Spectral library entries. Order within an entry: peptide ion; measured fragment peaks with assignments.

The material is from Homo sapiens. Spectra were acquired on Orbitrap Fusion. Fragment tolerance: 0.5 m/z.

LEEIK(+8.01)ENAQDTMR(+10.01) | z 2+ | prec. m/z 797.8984
[
[137.07, 49.2%]
[185.17, 29.1%] "y1"
[209.04, 12.3%]
[215.13, 42.7%] "a2"
[243.14, 78.8%] "b2"
[244.08, 13.7%]
[372.15, 82.0%] "b3"
[373.11, 22.4%] "b3 iso1"
[417.23, 31.8%] "y3"
[555.65, 27.3%] "y9²⁺"
[556.28, 18.7%]
[612.47, 14.3%] "y10²⁺"
[660.29, 16.7%] "y5"
[667.98, 16.0%] "y11-H2O²⁺"
[677.30, 10.9%] "y11²⁺"
[731.30, 23.0%] "y6"
[732.27, 26.0%] "b6-H2O or y12-H2O²⁺"
[733.20, 13.3%]
[741.14, 13.9%]
[741.94, 12.2%]
[758.07, 30.2%]
[763.65, 12.5%]
[766.04, 43.7%]
[766.87, 30.0%]
[775.78, 11.2%]
[780.24, 12.6%]
[789.48, 20.8%]
[845.31, 58.2%] "y7"
[846.30, 26.9%] "y7 iso1"
[957.35, 13.2%] "y8-NH3"
[974.36, 100.0%] "y8"
[975.38, 56.7%] "y8 iso1"
[976.35, 20.4%]
[1110.50, 97.8%] "y9"
[1111.50, 48.6%] "y9 iso1"
[1112.46, 17.4%]
[1223.55, 18.3%] "y10"
[1224.61, 14.7%] "y10 iso1"
[1352.59, 14.5%] "y11"
[1353.58, 12.3%] "y11 iso1"
]
Est. probability: 0.99

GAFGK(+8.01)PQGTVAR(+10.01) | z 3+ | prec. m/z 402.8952
[
[115.13, 5.7%]
[120.19, 100.0%] "imm F"
[121.11, 7.2%]
[129.12, 16.3%] "b2"
[136.32, 7.3%]
[137.11, 92.7%]
[167.14, 4.4%]
[175.15, 4.1%]
[177.10, 4.6%]
[185.16, 18.6%] "y1"
[191.15, 4.5%]
[194.17, 35.8%]
[198.15, 5.9%]
[226.14, 14.5%] "b5-H2O²⁺"
[238.11, 5.2%]
[256.19, 7.2%] "y2"
[283.11, 4.5%]
[355.22, 6.2%] "y3"
[360.55, 5.1%]
[361.18, 10.3%] "y7-NH3²⁺ or y7-H2O²⁺"
[361.86, 4.3%]
[369.63, 29.6%] "y7²⁺"
[370.24, 17.5%]
[384.18, 4.1%]
[437.55, 4.2%]
[456.28, 4.3%] "y4"
[466.31, 4.5%] "y9²⁺"
[495.28, 4.1%] "y5-H2O"
[513.28, 35.4%] "y5"
[514.28, 8.5%] "y5 iso1"
[623.32, 3.9%]
[624.28, 10.6%] "y6-NH3"
[641.39, 21.9%] "y6"
[642.32, 5.9%] "y6 iso1"
[720.34, 11.4%]
[721.33, 5.5%]
[737.56, 6.9%]
[738.39, 90.5%] "y7"
[739.33, 31.3%] "y7 iso1"
[740.35, 7.4%]
]
Est. probability: 0.99

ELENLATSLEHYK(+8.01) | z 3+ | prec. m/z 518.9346
[
[136.14, 14.3%] "imm Y"
[137.13, 23.9%] "y1-H2O"
[155.11, 25.8%] "y1"
[173.10, 21.4%]
[185.15, 13.1%]
[197.18, 100.0%]
[198.14, 18.1%]
[199.15, 13.6%]
[200.14, 29.1%]
[201.14, 11.5%]
[215.15, 44.1%] "a2"
[216.12, 11.9%]
[225.13, 27.5%] "b2-H2O"
[226.11, 27.4%]
[228.15, 15.8%] "y3²⁺"
[243.13, 11.5%] "b2"
[244.05, 30.3%]
[267.11, 13.7%]
[294.12, 16.1%]
[299.14, 12.0%]
[301.08, 11.7%]
[318.13, 22.6%] "y2"
[339.14, 13.9%]
[357.16, 12.3%]
[383.35, 13.0%]
[392.84, 16.8%] "y6²⁺"
[443.47, 17.4%] "y7²⁺"
[455.25, 37.6%] "y3"
[566.28, 12.8%] "y4-H2O"
[568.26, 12.8%]
[581.29, 11.6%] "b5-H2O"
[584.24, 28.0%] "y4"
[639.37, 11.9%]
[697.34, 27.0%] "y5"
[784.38, 53.1%] "y6"
[785.34, 19.6%] "y6 iso1"
[885.43, 56.3%] "y7"
[886.39, 24.3%] "y7 iso1"
[956.43, 38.9%] "y8"
[957.41, 18.9%] "y8 iso1"
]
Est. probability: 0.99

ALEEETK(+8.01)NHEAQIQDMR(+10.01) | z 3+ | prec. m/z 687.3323
[
[157.05, 97.3%] "a2"
[185.12, 67.9%] "y1 or b2"
[201.10, 17.0%]
[240.09, 20.5%]
[243.11, 16.9%]
[244.16, 38.6%]
[296.11, 20.6%] "b3-H2O"
[314.06, 19.7%] "b3"
[316.15, 100.0%] "y2"
[423.25, 16.9%]
[431.14, 18.6%] "y3"
[460.28, 18.2%]
[559.19, 20.5%] "y4"
[586.47, 22.2%] "b10-H2O²⁺"
[587.27, 21.7%]
[588.25, 19.1%]
[630.82, 19.1%] "b11²⁺"
[672.28, 20.7%] "y5"
[681.56, 21.4%] "precursor-H2O³⁺"
[715.36, 41.7%]
[716.40, 23.2%]
[783.04, 18.7%]
[793.25, 28.8%]
[800.45, 35.1%] "y6"
[865.50, 19.1%]
[871.38, 50.1%] "y7"
[872.36, 19.8%] "y7 iso1"
[874.33, 38.0%] "y14²⁺"
[887.39, 59.4%]
[888.36, 31.1%]
[902.04, 32.5%]
[929.65, 31.9%] "b16-H2O²⁺ or y15-H2O²⁺"
[930.48, 17.2%]
[938.60, 49.8%] "y15²⁺ or b16²⁺"
[939.44, 36.2%]
[1000.39, 25.6%] "y8"
[1001.40, 19.4%] "y8 iso1"
[1137.56, 26.4%] "y9"
[1138.46, 17.0%] "y9 iso1"
[1251.50, 16.1%] "y10"
]
Est. probability: 0.99